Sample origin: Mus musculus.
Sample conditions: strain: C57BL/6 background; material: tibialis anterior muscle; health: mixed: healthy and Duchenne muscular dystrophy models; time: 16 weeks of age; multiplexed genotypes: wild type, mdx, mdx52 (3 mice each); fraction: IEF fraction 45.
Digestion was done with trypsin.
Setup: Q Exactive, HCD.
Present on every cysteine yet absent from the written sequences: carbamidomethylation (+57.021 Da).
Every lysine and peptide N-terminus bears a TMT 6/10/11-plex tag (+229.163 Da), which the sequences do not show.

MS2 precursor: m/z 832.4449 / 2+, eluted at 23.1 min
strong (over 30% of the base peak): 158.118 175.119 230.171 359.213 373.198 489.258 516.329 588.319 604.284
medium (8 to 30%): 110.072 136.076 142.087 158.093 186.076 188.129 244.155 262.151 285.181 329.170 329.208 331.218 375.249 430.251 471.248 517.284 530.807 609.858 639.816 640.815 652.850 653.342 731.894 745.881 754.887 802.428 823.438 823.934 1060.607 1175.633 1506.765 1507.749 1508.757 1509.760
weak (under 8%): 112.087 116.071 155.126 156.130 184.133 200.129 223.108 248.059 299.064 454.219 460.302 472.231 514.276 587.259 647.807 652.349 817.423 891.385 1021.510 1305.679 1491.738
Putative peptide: EASAKDDQWR
Reliability: firm
Elemental formula: C66[13C]8H116N18[15N]2O23; Intensity explained: 51%; Bond coverage: 8 of 9; Source protein: Myomesin-1 (Myom1, Q62234); Species: Mus musculus; Stretches of unproven order: K5-D6
What each peak is: 112.09: R-NH3 immonium; 158.09: y1-NH3+; 175.12: y1+; 230.17: whole tag; 331.22: a1+; 359.21: b1+; 430.25: b2+; 471.25: y3-H2O+; 472.23: y3-NH3+; 489.26: y3+; 517.28: b3+; 530.81: b6++; 587.26: y4-NH3+; 588.32: b4+; 604.28: y4+; 652.35: b8++; 652.85: b8++ iso1; 653.34: y9++; 823.44: precursor-H2O++; 823.93: precursor-NH3++; 1060.61: b6+; 1175.63: b7+; 1305.68: y9+